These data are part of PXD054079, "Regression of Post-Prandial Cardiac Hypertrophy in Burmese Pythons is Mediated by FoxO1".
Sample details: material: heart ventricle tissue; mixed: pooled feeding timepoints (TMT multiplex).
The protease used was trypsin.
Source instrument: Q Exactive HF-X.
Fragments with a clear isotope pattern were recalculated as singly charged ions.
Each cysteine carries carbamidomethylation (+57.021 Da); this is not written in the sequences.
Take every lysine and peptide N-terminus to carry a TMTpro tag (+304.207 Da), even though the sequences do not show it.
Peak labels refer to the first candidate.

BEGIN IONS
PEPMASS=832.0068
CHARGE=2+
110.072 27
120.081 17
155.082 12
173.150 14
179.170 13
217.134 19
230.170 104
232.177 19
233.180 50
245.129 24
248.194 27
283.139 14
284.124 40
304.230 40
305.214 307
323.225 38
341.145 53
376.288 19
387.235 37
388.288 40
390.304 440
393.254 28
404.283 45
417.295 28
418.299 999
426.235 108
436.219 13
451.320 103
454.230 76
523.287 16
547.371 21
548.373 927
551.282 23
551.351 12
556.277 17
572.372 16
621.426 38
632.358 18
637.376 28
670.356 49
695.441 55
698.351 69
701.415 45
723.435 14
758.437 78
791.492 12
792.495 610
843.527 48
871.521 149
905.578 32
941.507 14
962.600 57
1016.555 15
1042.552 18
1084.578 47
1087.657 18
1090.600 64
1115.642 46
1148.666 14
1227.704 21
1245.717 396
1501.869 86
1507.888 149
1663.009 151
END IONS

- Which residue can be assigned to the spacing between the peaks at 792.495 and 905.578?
  It works out to 113.083, which fits leucine or isoleucine (L/I) (residue mass 113.084).

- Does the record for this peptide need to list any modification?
  No, there is none to report.

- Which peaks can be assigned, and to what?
  y1 at 451.320; y2 at 548.373; y3 at 695.441; y4 at 792.495; y5 at 905.578; y6 at 962.600; y8 at 1148.666; y9 at 1245.717; b1 at 418.299; b3 at 572.372; b4 at 701.415; b5 at 758.437; b6 at 871.521; b8 at 1115.642; y9-H2O at 1227.704; a1 at 390.304; a6 at 843.527; p at 1663.009; int. PG at 155.082; int. PF-CO at 217.134; int. PF at 245.129; int. PGE at 284.124; int. PGEG at 341.145; int. PGEGL at 454.230; int. PGEGLP at 551.282; Imm-F at 120.081; whole tag at 305.214

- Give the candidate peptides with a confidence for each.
  IPGEGLPFPK
Reliability: 0.99

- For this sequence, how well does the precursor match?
  Error -0.7 ppm vs. calculated m/z 832.0074.

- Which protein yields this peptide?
  DnaJ homolog subfamily B member 1 (DNAJB1, A0A9F2R0J0), residues 292 to 301.